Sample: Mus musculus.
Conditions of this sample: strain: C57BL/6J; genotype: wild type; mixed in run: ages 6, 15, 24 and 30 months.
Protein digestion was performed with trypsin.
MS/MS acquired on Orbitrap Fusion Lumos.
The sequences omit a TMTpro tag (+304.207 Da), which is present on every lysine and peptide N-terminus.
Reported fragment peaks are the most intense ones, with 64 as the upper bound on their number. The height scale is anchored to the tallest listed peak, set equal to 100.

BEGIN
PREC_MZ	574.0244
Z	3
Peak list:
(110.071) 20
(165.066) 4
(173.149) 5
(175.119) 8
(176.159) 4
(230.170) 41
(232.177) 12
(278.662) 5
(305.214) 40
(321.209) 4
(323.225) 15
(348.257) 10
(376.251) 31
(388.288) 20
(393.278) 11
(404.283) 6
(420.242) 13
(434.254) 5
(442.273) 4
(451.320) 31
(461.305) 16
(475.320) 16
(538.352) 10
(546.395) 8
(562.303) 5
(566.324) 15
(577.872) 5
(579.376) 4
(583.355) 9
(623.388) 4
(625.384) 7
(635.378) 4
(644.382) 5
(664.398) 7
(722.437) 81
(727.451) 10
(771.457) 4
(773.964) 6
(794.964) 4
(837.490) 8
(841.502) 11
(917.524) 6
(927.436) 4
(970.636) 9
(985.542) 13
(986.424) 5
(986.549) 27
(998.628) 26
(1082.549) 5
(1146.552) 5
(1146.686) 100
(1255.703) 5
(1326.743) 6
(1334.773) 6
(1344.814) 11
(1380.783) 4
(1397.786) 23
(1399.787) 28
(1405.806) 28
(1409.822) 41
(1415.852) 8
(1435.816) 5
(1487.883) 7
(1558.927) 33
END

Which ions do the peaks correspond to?
305.214 whole tag; 348.257 a1; 376.251 b1; 451.320 y1; 538.352 y2; 566.324 b2; 577.872 y5++; 625.384 y3; 635.378 b6++; 664.398 y6-NH3++; 722.437 y4; 970.636 a3; 998.628 b3; 1344.814 y6

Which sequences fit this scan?
AW[Trp->Kynurenin]KPSSK
Confidence in the match: 0.90